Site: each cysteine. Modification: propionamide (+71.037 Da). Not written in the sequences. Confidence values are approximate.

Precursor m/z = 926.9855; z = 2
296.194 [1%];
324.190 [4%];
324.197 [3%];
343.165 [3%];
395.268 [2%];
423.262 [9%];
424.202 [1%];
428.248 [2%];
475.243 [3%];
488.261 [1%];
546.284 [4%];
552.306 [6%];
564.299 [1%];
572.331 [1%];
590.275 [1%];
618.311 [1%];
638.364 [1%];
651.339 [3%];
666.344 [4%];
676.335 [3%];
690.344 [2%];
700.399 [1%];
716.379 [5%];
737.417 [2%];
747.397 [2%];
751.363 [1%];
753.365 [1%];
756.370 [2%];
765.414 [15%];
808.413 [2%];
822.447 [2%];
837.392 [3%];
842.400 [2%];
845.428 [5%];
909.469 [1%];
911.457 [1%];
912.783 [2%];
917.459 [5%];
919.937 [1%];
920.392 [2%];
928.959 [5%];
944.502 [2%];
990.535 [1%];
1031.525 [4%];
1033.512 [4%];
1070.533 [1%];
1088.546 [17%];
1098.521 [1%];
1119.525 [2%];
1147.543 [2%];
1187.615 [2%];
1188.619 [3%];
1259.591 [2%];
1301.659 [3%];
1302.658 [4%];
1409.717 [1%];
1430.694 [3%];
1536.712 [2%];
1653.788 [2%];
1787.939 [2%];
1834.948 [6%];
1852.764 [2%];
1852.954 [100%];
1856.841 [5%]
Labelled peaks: [(475.243, "y3 +YHR"), (546.284, "y4 +A"), (716.379, "y6 +GL"), (845.428, "y7 +E"), (944.502, "y8 +V"), (1031.525, "y9 +S"), (1088.546, "y10 +G"), (1187.615, "y11 +V"), (1301.659, "y12 +N"), (651.339, "y12++"), (1430.694, "y13 +E"), (324.190, "b3 +(-17.03)-QVI"), (423.262, "b4 +V"), (552.306, "b5 +E"), (666.344, "b6 +N"), (765.414, "b7 +V"), (822.447, "b8 +G"), (909.469, "b9 +S"), (1070.533, "y10-H2O"), (756.370, "y14-H2O++"), (747.397, "b7-H2O"), (990.535, "b10-H2O"), (296.194, "a3"), (395.268, "a4"), (737.417, "a7"), (1852.954, "p"), (1188.619, "y11 M+1"), (1302.658, "y12 M+1")]
Best hit: (-17.03)-QVIVENVGSVEGLAYHR
Estimated probability: 99%
Close rivals: -
Chemical formula: C82H129N23O26 | Theoretical neutral mass: 1851.9479 Da | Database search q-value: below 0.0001 | Organism: Homo sapiens | Measured neutral mass: 1851.956 Da | Residues whose order the peaks leave open: Q1-I3, G12-L13, Y15-R17

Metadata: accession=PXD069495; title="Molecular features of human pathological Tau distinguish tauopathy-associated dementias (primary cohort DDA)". The origin of the sample is Homo sapiens. Sample conditions: material: cerebral cortex; clinical group: chronic traumatic encephalopathy; extract: sarkosyl-insoluble fraction. enzyme=trypsin. Run on timsTOF Pro.